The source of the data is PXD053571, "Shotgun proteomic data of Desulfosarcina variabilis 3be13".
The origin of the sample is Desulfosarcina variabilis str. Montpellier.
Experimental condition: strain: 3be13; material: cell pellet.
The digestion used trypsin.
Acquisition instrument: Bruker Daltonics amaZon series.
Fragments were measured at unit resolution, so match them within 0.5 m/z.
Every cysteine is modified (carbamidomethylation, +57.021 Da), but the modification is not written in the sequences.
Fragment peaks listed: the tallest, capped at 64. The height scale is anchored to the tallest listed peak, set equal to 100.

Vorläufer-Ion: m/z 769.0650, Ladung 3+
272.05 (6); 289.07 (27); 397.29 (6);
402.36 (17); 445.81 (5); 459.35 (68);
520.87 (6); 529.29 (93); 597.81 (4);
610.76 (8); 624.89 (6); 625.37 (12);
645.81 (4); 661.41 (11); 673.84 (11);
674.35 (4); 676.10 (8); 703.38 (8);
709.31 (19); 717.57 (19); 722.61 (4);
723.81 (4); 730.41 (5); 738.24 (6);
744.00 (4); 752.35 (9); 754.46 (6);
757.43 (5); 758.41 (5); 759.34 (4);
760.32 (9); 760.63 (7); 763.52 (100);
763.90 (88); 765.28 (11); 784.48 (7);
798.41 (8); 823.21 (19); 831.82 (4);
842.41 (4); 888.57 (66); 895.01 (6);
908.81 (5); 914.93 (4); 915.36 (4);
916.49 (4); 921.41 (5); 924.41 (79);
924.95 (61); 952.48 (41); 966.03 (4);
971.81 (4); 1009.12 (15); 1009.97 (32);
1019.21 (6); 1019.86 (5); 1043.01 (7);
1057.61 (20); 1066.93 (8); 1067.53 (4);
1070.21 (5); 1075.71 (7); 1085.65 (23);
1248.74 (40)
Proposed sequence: ILGLVCENDAYPALDMAGLNR (confidence 90%)
Modified residues: only the fixed ones
Chemical formula: C99H161N27O32S2
Calculated mass: 2304.1242 Da
Mass error: +21.2 ppm
Cleavages seen: 10 of 20
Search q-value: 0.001
Observed mass: 2304.173 Da
Order not shown by the fragments: I1-L4, V5-A10, P12-A13, N20-R21
Ions assigned:
  289.07 y2
  397.29 b4
  402.36 y3
  459.35 y4
  529.29 y10^2+
  624.89 b11^2+
  661.41 y6
  709.31 b13^2+
  763.52 precursor-H2O^3+
  765.28 b14^2+
  823.21 b15^2+
  888.57 b16^2+
  924.41 b17^2+
  952.48 b18^2+
  1009.12 b19^2+
  1057.61 y10
  1085.65 b10
  1248.74 b11